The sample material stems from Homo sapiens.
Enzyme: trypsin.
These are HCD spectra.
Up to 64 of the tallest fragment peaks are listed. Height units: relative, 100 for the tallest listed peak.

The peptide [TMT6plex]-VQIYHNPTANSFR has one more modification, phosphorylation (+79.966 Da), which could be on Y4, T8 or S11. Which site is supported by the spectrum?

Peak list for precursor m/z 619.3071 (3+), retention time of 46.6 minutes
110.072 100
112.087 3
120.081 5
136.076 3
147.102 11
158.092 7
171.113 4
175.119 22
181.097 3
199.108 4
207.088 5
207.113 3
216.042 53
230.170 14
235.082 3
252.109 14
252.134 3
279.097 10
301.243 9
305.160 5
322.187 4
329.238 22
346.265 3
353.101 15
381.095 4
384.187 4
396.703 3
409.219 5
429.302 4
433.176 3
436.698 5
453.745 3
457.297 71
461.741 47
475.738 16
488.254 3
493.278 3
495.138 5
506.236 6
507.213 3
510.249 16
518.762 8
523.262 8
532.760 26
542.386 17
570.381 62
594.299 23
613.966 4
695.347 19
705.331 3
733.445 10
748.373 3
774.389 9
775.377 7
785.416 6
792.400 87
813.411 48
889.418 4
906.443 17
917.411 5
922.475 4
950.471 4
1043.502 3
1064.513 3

The ions b6++ at 532.760, y6 at 695.347 and b4 at 813.411 fit Y4 and not T8. b6++ at 532.760, y5 at 594.299 and b4 at 813.411 can be matched with the modification on Y4, but not with it on S11. The site is Y4, and the peptide is written [TMT6plex]-VQIY[Phospho]HNPTANSFR.

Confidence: very strong
Ions assigned:
H immonium: 110.072
y7: 792.400
b2: 457.297
b3: 570.381
Y(ph) immonium: 216.042
b4: 813.411
b6++: 532.760
y5: 594.299
y1: 175.119
b1: 329.238
y6: 695.347
y8: 906.443
a3: 542.386
b5++: 475.738
internal Y[Phospho]H-CO: 353.101
intact tag: 230.170
internal HN: 252.109
y7-H2O: 774.389
a1: 301.243
y4: 523.262
y7-NH3: 775.377
y1-NH3: 158.092
y4-NH3: 506.236
a4: 785.416
F immonium: 120.081
y3: 409.219
y2-NH3: 305.160
internal Y[Phospho]HN: 495.138
internal PT-CO: 171.113
b5: 950.471
internal NPTA: 384.187
internal PT: 199.108
y2: 322.187
internal Y[Phospho]H: 381.095
a2: 429.302
a5: 922.475
y8-NH3: 889.418
y9: 1043.502
b6: 1064.513
y7++: 396.703
Y immonium: 136.076
R-NH3 immonium: 112.087
internal PT-H2O: 181.097